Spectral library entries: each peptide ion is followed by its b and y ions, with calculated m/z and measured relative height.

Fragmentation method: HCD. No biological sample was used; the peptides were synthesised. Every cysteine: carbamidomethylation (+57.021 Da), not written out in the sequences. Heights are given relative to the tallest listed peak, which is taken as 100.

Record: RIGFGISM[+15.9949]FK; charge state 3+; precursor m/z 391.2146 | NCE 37
147.113:34.06 y1; 266.156:2.65 b5²⁺; 270.192:6.51 b2; 294.181:55.86 y2; 327.214:71.09 b3; 441.217:6.65 y3; 474.282:54.88 b4; 528.249:44.34 y4
531.304:100.00 b5; 698.354:2.27 y6

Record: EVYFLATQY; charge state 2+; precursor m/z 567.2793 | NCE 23
182.081:100.00 y1; 229.118:11.04 b2; 310.140:20.17 y2; 392.182:6.31 b3; 411.187:18.15 y3; 482.225:13.68 y4; 539.250:15.94 b4; 595.309:10.22 y5
652.334:14.50 b5; 723.371:22.36 b6; 742.377:7.91 y6; 824.419:12.23 b7; 905.440:8.00 y7; 952.477:14.70 b8

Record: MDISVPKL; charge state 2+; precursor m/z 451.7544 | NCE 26
132.102:8.80 y1; 247.075:64.16 b2; 260.197:6.79 y2; 328.721:4.89 y6²⁺; 357.250:100.00 y3; 360.159:9.42 b3; 386.207:2.35 b7²⁺; 447.191:4.64 b4
456.318:14.51 y4; 543.350:52.29 y5; 546.259:0.80 b5; 656.434:45.78 y6; 771.461:62.45 y7

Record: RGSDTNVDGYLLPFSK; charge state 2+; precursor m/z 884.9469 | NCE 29
147.113:4.93 y1; 234.145:24.69 y2; 381.213:4.70 y3; 416.189:14.50 b4; 423.191:1.00 b8²⁺; 451.702:2.44 b9²⁺; 478.266:100.00 y4; 517.237:0.89 b5
533.233:8.02 b10²⁺; 589.775:7.14 b11²⁺; 591.350:12.70 y5; 631.279:0.78 b6; 646.318:2.24 b12²⁺; 694.844:1.39 b13²⁺; 704.434:2.33 y6; 730.348:4.17 b7
845.375:27.08 b8; 902.396:10.39 b9; 924.519:9.81 y8; 1039.546:1.99 y9; 1065.460:17.96 b10; 1178.544:27.49 b11; 1291.628:86.87 b12; 1353.705:3.58 y12
1535.749:7.21 b14; 1622.781:3.49 b15

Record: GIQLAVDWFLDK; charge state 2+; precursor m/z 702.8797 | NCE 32
147.113:72.22 y1; 171.113:33.33 b2; 262.140:100.00 y2; 299.171:88.43 b3; 375.224:47.78 y3; 412.255:13.46 b4; 483.293:9.10 b5; 522.292:38.60 y4
708.372:45.65 y5; 823.398:52.00 y6; 922.467:59.23 y7; 993.504:79.83 y8; 1106.588:49.07 y9; 1234.647:7.37 y10

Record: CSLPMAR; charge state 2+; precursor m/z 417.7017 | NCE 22
175.119:4.21 y1; 237.628:10.72 y4²⁺; 246.156:1.38 y2; 248.070:23.83 b2; 294.170:4.35 y5²⁺; 361.154:17.59 b3; 377.197:2.96 y3; 474.249:100.00 y4
587.333:31.40 y5; 674.365:13.94 y6

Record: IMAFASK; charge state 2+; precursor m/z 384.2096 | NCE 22
147.113:1.67 y1; 234.145:6.10 y2; 245.132:16.39 b2; 305.182:6.22 y3; 316.169:2.27 b3; 327.668:1.89 y6²⁺; 452.250:9.40 y4; 523.287:100.00 y5
654.328:67.43 y6

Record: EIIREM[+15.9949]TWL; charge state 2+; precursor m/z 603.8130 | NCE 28
132.102:21.33 y1; 243.134:18.21 b2; 318.181:22.84 y2; 356.218:1.35 b3; 394.702:1.66 b6²⁺; 419.229:2.00 y3; 445.226:4.99 b7²⁺; 512.319:7.01 b4
641.362:4.64 b5; 788.397:28.25 b6; 851.408:12.67 y6; 889.445:100.00 b7; 964.492:33.37 y7; 1075.524:28.30 b8; 1077.576:1.98 y8

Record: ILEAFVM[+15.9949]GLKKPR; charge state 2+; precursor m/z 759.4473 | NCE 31
175.119:39.09 y1; 227.175:96.34 b2; 272.172:95.12 y2; 356.218:42.46 b3; 400.267:77.54 y3; 423.255:11.10 y7²⁺; 427.255:34.99 b4; 472.789:12.36 y8²⁺
528.362:31.93 y4; 546.323:64.94 y9²⁺; 574.324:27.98 b5; 581.842:76.37 y10²⁺; 641.446:13.27 y5; 646.363:100.00 y11²⁺; 673.392:16.66 b6; 698.467:84.08 y6
702.905:91.80 y12²⁺; 820.427:11.15 b7; 845.503:94.58 y7; 877.449:11.38 b8; 944.571:86.33 y8; 1091.639:70.31 y9; 1162.677:44.34 y10; 1246.723:18.33 b11
1291.719:53.61 y11

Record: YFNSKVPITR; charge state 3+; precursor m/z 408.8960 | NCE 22
175.119:2.68 y1; 243.655:65.48 y4²⁺; 276.167:7.90 y2; 293.190:3.82 y5²⁺; 311.139:13.84 b2; 320.658:5.10 b5²⁺; 357.237:3.02 y6²⁺; 370.192:6.67 b6²⁺
389.251:10.78 y3; 400.753:8.07 y7²⁺; 418.719:2.10 b7²⁺; 425.182:4.56 b3; 457.775:87.01 y8²⁺; 486.303:100.00 y4; 512.214:6.09 b4; 531.309:71.19 y9²⁺
585.372:13.12 y5; 640.309:13.56 b5; 713.467:3.12 y6; 739.377:11.32 b6; 800.499:2.65 y7

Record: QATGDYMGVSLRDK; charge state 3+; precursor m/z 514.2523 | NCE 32
147.113:16.43 y1; 200.103:2.11 b2; 262.140:1.91 y2; 309.682:11.01 y5²⁺; 359.216:3.41 y6²⁺; 387.727:16.15 y7²⁺; 418.241:2.72 y3; 453.247:19.87 y8²⁺
473.199:2.25 b5; 531.325:11.95 y4; 534.779:26.42 y9²⁺; 592.292:23.50 y10²⁺; 618.357:84.96 y5; 620.803:41.99 y11²⁺; 636.262:2.08 b6; 671.327:31.42 y12²⁺
717.425:17.77 y6; 774.447:100.00 y7; 905.487:20.91 y8

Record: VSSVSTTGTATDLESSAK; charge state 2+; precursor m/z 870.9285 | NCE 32
147.113:6.89 y1; 187.108:50.68 b2; 218.150:9.41 y2; 274.140:50.24 b3; 305.182:14.67 y3; 373.208:11.49 b4; 392.214:51.90 y4; 460.240:6.62 b5
461.230:1.87 y9²⁺; 521.257:31.54 y5; 590.788:2.70 y12²⁺; 634.341:39.26 y6; 662.336:2.17 b7; 749.368:22.80 y7; 850.415:41.36 y8; 921.452:47.05 y9
1022.500:32.08 y10; 1079.521:100.00 y11; 1180.569:65.14 y12; 1281.617:46.48 y13; 1368.649:86.77 y14; 1467.717:6.04 y15; 1554.749:3.95 y16

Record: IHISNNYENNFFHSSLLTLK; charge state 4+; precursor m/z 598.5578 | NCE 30
147.113:18.80 y1; 251.150:43.85 b2; 260.197:11.49 y2; 340.180:11.54 b6²⁺; 361.245:15.61 y3; 364.234:28.59 b3; 449.771:9.56 y8²⁺; 451.266:10.18 b4
474.329:6.96 y4; 523.306:12.87 y9²⁺; 565.309:21.73 b5; 596.840:15.97 y10²⁺; 653.861:18.38 y11²⁺; 674.445:7.71 y6; 679.352:100.00 b6; 710.883:55.91 y12²⁺
761.477:24.35 y7; 775.404:55.91 y13²⁺; 842.416:12.81 b7; 856.936:10.38 y14²⁺; 898.536:28.96 y8; 971.458:2.07 b8; 1045.604:18.24 y9; 1192.672:3.18 y10